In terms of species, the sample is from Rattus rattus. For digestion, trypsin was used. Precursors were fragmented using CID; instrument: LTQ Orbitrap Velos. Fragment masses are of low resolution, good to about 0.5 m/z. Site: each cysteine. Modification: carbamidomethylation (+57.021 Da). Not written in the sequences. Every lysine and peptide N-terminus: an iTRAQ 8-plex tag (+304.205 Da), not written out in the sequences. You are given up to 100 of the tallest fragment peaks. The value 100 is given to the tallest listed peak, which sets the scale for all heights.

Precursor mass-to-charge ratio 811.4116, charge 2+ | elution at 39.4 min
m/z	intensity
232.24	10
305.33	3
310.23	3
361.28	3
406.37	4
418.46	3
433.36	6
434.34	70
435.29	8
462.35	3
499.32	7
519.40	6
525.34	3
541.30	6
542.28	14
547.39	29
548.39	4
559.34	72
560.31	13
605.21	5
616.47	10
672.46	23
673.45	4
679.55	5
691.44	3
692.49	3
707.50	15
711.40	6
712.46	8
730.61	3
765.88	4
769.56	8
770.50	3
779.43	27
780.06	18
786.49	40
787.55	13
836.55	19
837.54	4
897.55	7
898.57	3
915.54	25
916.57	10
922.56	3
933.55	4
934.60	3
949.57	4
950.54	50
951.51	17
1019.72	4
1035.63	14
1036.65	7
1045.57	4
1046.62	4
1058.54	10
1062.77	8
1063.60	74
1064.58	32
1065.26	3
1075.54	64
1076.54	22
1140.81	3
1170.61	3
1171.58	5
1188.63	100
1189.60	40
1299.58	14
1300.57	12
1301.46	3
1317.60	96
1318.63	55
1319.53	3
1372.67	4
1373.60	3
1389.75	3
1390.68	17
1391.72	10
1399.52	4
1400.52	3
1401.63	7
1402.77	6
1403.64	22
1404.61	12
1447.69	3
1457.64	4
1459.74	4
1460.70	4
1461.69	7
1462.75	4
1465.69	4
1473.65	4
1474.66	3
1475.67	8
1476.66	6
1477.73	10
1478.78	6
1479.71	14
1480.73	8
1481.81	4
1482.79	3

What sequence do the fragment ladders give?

The precursor has m/z 811.4116 and charge 2+, which gives a neutral mass of 1620.809 Da.

From a start of water plus a proton (19.018), the y ions read from the C-terminal end:
y2 232.24: +213.22 = perhaps G + R, or N + V (order unknown)
y3 361.28: +129.04 = E
y4 462.35: +101.07 = T
y5 559.34: +96.99 = P
y6 672.46: +113.12 = L/I
y7 786.49: +114.03 = N
y8 915.54: +129.05 = E
y9 1075.54: +160.00 = C(+57.02)
y10 1188.63: +113.09 = L/I
From the last y ion up to MH+: 433.19 = E with the terminal +304.21

b ions in order from the N-terminus, measured from a proton (1.007):
b1 434.34: +433.33 = E with the terminal +304.21
b2 547.39: +113.05 = L/I
b3 707.50: +160.11 = C(+57.02)
b4 836.55: +129.05 = E
b5 950.54: +113.99 = N
b6 1063.60: +113.06 = L/I
b? 1390.68: +327.08 = a stretch that the mass alone does not identify
b? 1447.69: +57.01 = G
Spacing between the final b ion and MH+ minus water: 156.12 = R

The spectrum is assigned to ELCENLPTEGR, calculated mass 1620.808 Da. These steps cannot tell L from I.

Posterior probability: 0.99
Peak annotations:
- y2, 232.24
- y3, 361.28
- y4, 462.35
- y5, 559.34
- y6, 672.46
- y7, 786.49
- y8, 915.54
- y9, 1075.54
- y10, 1188.63
- b1, 434.34
- b2, 547.39
- b3, 707.50
- b4, 836.55
- b5, 950.54
- b6, 1063.60
- b9, 1390.68
- b10, 1447.69
- y5-18, 541.30
- y5-17, 542.28
- y7-17, 769.56
- y8-18, 897.55
- y9-17, 1058.54
- y10-18, 1170.61
- y10-17, 1171.58
- b5-17, 933.55
- b6-18, 1045.57
- b9-18, 1372.67
- a1, 406.37
- a2, 519.40
- a3, 679.55
- a5, 922.56
- a6, 1035.63
- b1 M+1, 435.29
- b2 M+1, 548.39
- y5 M+1, 560.31
- y6 M+1, 673.45
- y7-17 M+1, 770.50
- y7 M+1, 787.55
- b4 M+1, 837.54
- y8 M+1, 916.57
- b5-17 M+1, 934.60
- b5 M+1, 951.51
- b6 M+1, 1064.58
- y9 M+1, 1076.54
- y10 M+1, 1189.60
- b9-18 M+1, 1373.60
- b9 M+1, 1391.72